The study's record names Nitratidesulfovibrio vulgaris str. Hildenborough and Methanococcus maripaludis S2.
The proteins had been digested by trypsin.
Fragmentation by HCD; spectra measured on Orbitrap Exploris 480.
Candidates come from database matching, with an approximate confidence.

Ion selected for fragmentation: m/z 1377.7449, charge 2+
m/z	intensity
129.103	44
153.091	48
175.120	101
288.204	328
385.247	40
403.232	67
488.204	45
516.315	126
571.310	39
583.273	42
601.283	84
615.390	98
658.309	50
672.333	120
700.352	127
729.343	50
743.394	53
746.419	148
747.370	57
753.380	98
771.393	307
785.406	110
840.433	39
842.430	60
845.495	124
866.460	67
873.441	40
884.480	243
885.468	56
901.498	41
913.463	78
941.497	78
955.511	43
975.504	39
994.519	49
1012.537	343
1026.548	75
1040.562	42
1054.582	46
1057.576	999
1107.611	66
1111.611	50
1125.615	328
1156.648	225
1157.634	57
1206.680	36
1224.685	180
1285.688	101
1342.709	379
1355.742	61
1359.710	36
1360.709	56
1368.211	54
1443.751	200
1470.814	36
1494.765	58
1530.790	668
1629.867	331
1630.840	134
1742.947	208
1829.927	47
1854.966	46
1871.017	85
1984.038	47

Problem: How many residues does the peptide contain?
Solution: 26 amino acid residues.

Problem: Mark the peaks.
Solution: 175.120 y1; 288.204 y2; 403.232 y3; 516.315 y4; 615.390 y5; 746.419 y6; 845.495 y7; 1057.576 y9; 1156.648 y10; 1285.688 y11; 1342.709 y12; 1443.751 y13; 1530.790 y14; 1629.867 y15; 1742.947 y16; 1871.017 y17; 385.247 b4; 571.310 b6; 700.352 b7; 771.393 b8; 884.480 b9; 1012.537 b10; 1125.615 b11; 1224.685 b12; 1040.562 y9-NH3; 753.380 b8-H2O; 866.460 b9-H2O; 994.519 b10-H2O; 1107.611 b11-H2O; 1206.680 b12-H2O; 743.394 a8

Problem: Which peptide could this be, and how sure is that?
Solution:
#1 VALTGEEALQLVSTGEVPDVMVLDLR (99%)

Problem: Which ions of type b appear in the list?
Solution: b4, b6, b7, b8, b9, b10, b11 and b12.

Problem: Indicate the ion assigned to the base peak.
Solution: The ion observed at m/z 1057.576 is y9. It represents the last 9 residues (PDVMVLDLR), charge 1+.